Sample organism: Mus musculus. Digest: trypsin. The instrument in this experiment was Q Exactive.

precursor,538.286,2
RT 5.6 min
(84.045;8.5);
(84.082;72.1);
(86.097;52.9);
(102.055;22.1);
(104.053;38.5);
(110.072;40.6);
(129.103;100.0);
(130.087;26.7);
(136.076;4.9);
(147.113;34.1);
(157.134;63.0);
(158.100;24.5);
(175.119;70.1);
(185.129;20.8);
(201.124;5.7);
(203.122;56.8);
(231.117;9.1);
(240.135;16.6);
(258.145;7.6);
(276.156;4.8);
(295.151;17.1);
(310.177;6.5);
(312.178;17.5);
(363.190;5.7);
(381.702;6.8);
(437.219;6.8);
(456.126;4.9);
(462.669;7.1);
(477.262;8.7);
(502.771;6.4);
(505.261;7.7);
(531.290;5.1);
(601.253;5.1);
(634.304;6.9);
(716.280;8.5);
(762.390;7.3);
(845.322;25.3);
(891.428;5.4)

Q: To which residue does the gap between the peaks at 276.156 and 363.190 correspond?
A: The gap equals 87.034 and corresponds to serine (S), which has a residue mass of 87.032.

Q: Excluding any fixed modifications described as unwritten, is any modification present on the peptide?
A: No reportable modification.

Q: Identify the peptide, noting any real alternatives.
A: ALEKEAASEK
Posterior probability: 99%
Next best: none

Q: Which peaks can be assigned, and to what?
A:
imm E-H2O: 84.045
imm K-NH3: 84.082
imm L/I: 86.097
imm E: 102.055
y1-H2O: 129.103
y1-NH3: 130.087
y1: 147.113
a2: 157.134
b2: 185.129
y2-H2O: 258.145
y2: 276.156
y3: 363.190
y7 2+: 381.702
y8-H2O 2+: 437.219
y9 2+: 502.771
y5: 505.261
y6: 634.304
y7: 762.390
y8: 891.428

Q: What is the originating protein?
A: Amyloid beta precursor like protein 2 (Aplp2, Q06335), residues 384 to 393 (not unique: other genes encoding it, 1).

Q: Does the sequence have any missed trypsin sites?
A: Missed cleavages: 1; C-terminal to K4.

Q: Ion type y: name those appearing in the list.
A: y1, y2, y3, y5, y6, y7, y8 and y9.